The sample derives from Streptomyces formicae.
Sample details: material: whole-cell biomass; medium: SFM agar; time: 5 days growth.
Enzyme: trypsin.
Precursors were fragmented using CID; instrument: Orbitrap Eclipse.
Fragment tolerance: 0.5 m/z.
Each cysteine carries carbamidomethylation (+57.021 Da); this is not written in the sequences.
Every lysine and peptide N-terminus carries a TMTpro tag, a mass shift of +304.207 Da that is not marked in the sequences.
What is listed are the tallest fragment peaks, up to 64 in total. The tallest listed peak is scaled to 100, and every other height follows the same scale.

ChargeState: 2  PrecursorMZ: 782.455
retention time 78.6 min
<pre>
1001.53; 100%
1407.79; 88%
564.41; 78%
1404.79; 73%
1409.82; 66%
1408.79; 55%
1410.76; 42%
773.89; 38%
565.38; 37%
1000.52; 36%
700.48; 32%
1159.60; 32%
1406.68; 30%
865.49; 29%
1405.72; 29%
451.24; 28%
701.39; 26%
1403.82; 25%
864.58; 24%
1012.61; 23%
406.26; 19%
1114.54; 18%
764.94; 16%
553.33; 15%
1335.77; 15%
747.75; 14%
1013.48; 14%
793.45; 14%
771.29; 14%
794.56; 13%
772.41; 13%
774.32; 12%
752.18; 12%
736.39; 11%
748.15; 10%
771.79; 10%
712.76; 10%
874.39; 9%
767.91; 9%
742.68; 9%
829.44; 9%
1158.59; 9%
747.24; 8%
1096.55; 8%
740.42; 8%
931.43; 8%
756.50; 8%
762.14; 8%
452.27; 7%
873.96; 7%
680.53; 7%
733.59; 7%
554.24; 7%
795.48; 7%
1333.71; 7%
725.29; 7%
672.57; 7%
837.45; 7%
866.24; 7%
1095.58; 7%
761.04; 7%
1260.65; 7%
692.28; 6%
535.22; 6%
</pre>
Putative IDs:
- TFFAGGDLK, probability 99%
Elemental formula: C61[13C]14H116N12[15N]4O19; Calculated monoisotopic mass: 1562.8954 Da; Bonds covered: 7 of 8; Measured neutral mass: 1562.895 Da
Peak labels:
<pre>
1001.53; 100% "n/a"
1407.79; 88% "n/a"
564.41; 78% "y2"
1404.79; 73% "n/a"
1409.82; 66% "n/a"
1408.79; 55% "n/a"
1410.76; 42% "n/a"
773.89; 38% "parent-H2O^2"
565.38; 37% "y2 iso1"
1000.52; 36% "b7"
700.48; 32% "b3"
1159.60; 32% "n/a"
1406.68; 30% "n/a"
865.49; 29% "n/a"
1405.72; 29% "n/a"
451.24; 28% "y1"
701.39; 26% "n/a"
1403.82; 25% "n/a"
864.58; 24% "y6"
1012.61; 23% "n/a"
406.26; 19% "b1"
1114.54; 18% "n/a"
764.94; 16% "n/a"
553.33; 15% "b2"
1335.77; 15% "n/a"
747.75; 14% "n/a"
1013.48; 14% "n/a"
793.45; 14% "y5"
771.29; 14% "b4"
794.56; 13% "n/a"
772.41; 13% "n/a"
774.32; 12% "n/a"
752.18; 12% "n/a"
736.39; 11% "y4"
748.15; 10% "n/a"
771.79; 10% "n/a"
712.76; 10% "n/a"
874.39; 9% "n/a"
767.91; 9% "n/a"
742.68; 9% "n/a"
829.44; 9% "n/a"
1158.59; 9% "y8"
747.24; 8% "n/a"
1096.55; 8% "n/a"
740.42; 8% "n/a"
931.43; 8% "n/a"
756.50; 8% "n/a"
762.14; 8% "n/a"
452.27; 7% "y1 iso1"
873.96; 7% "n/a"
680.53; 7% "n/a"
733.59; 7% "n/a"
554.24; 7% "b2 iso1"
795.48; 7% "n/a"
1333.71; 7% "n/a"
725.29; 7% "n/a"
672.57; 7% "n/a"
837.45; 7% "n/a"
866.24; 7% "n/a"
1095.58; 7% "b8-H2O"
761.04; 7% "n/a"
1260.65; 7% "n/a"
692.28; 6% "n/a"
535.22; 6% "b2-H2O"
</pre>